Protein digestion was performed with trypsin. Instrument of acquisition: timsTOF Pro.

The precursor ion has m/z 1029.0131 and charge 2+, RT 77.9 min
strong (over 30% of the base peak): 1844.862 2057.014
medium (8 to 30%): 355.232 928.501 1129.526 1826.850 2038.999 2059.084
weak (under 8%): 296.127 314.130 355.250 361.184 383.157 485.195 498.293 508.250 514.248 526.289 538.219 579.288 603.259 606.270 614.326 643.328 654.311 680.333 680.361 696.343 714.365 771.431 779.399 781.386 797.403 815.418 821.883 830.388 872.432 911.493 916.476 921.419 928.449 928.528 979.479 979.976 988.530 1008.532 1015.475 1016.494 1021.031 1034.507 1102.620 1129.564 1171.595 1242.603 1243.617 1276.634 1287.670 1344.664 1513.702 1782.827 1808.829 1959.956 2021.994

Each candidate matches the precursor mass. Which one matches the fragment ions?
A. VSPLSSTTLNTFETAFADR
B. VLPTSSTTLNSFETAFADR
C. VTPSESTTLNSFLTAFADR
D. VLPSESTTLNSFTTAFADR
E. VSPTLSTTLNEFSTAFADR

Answer D: VLPSESTTLNSFTTAFADR. Totals of matched b and y ions: 5 for A, 7 for B, 7 for C, 17 for D and 6 for E.

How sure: very high, 99%
Peak annotations:
ion	m/z
y3	361.184
a5	498.293
y4	508.250
b5	526.289
y5	579.288
PSESTT internal	603.259
y6	680.333
b7-H2O	696.343
b7	714.365
y7	781.386
b8-H2O	797.403
b8	815.418
y15-H2O++	821.883
y8	928.449
b9	928.501
y18++	979.479
y18++ isotope	979.976
y9	1015.475
y10	1129.526
b11	1129.564
y11	1242.603
b12	1276.634
y14-H2O	1513.702
y17-H2O	1826.850
y17	1844.862
precursor	2057.014